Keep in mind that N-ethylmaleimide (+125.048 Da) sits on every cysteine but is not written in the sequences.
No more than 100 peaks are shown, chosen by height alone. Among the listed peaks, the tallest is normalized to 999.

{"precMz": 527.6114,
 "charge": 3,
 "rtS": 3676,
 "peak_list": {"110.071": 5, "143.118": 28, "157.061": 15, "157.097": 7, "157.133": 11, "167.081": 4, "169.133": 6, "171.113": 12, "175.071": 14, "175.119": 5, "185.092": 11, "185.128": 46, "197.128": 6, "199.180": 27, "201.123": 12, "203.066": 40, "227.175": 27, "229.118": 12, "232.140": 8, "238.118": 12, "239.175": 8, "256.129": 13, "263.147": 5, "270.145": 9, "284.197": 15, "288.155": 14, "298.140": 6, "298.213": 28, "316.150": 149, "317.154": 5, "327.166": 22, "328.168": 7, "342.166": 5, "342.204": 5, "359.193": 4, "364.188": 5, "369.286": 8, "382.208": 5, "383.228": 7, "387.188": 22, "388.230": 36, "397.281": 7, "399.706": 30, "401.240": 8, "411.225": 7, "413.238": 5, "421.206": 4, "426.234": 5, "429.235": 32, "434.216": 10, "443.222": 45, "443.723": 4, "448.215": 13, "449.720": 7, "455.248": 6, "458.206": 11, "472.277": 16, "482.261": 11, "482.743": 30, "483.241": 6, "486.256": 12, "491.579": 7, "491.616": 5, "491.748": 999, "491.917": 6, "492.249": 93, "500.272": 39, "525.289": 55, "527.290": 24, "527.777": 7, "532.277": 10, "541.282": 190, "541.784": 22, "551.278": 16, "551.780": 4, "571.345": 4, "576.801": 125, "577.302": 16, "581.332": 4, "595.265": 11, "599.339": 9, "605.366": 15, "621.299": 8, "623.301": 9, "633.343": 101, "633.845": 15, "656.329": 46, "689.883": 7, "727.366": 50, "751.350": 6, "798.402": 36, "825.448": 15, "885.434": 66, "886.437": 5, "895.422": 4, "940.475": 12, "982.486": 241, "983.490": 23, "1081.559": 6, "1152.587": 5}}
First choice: SDILAVPSAAMHGVGR
Conf.: 99%
Other candidates: -
Modifications: none
Formula: C67H113N21O21S
Intensity explained: 92%
Backbone bonds with an ion: 13 of 15
Precursor neutral mass: 1579.812 Da
Ions assigned:
m/z 175.119: y1
m/z 232.140: y2
m/z 388.230: y4
m/z 525.289: y5
m/z 263.147: y5 2+
m/z 656.329: y6
m/z 727.366: y7
m/z 364.188: y7 2+
m/z 798.402: y8
m/z 399.706: y8 2+
m/z 885.434: y9
m/z 443.222: y9 2+
m/z 982.486: y10
m/z 491.748: y10 2+
m/z 1081.559: y11
m/z 541.282: y11 2+
m/z 1152.587: y12
m/z 576.801: y12 2+
m/z 633.343: y13 2+
m/z 689.883: y14 2+
m/z 203.066: b2
m/z 316.150: b3
m/z 429.235: b4
m/z 500.272: b5
m/z 599.339: b6
m/z 434.216: y9-H2O 2+
m/z 482.743: y10-H2O 2+
m/z 532.277: y11-H2O 2+
m/z 298.140: b3-H2O
m/z 411.225: b4-H2O
m/z 482.261: b5-H2O
m/z 581.332: b6-H2O
m/z 175.071: a2
m/z 288.155: a3
m/z 401.240: a4
m/z 472.277: a5
m/z 571.345: a6
m/z 143.118: internal AV-CO
m/z 157.097: internal GV
m/z 157.133: internal LA-CO
m/z 167.081: internal PS-H2O
m/z 169.133: internal VP-CO
m/z 171.113: internal AV
m/z 185.092: internal PS
m/z 185.128: internal LA
m/z 197.128: internal VP
m/z 199.180: internal IL-CO
m/z 201.123: internal DI-CO
m/z 227.175: internal IL
m/z 229.118: internal DI
m/z 238.118: internal PSA-H2O
m/z 256.129: internal PSA
m/z 284.197: internal LAV
m/z 298.213: internal ILA
m/z 327.166: internal PSAA
m/z 342.204: internal DIL
m/z 397.281: internal ILAV
m/z 413.238: internal DILA
m/z 458.206: internal PSAAM
m/z 595.265: internal PSAAMH
m/z 110.071: imm(H)
m/z 317.154: b3 M+1
m/z 328.168: internal PSAA M+1
m/z 443.723: y9 2+ M+1
m/z 483.241: y10-H2O 2+ M+1
m/z 492.249: y10 2+ M+1
m/z 541.784: y11 2+ M+1
m/z 577.302: y12 2+ M+1
m/z 633.845: y13 2+ M+1
m/z 886.437: y9 M+1
m/z 983.490: y10 M+1

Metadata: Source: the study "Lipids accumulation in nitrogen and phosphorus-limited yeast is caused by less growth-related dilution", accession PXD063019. The study covers Yarrowia lipolytica and Rhodotorula toruloides. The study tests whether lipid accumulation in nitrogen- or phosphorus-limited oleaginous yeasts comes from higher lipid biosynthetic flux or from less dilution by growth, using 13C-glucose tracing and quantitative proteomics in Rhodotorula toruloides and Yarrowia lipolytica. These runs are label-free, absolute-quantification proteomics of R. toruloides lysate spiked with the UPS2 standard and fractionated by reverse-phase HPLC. Experimental condition: strain: IFO0880; material: cells; method: label-free data-dependent acquisition, Orbitrap Fusion Lumos. Enzymatic digestion was performed using trypsin. Precursor fragmentation: HCD.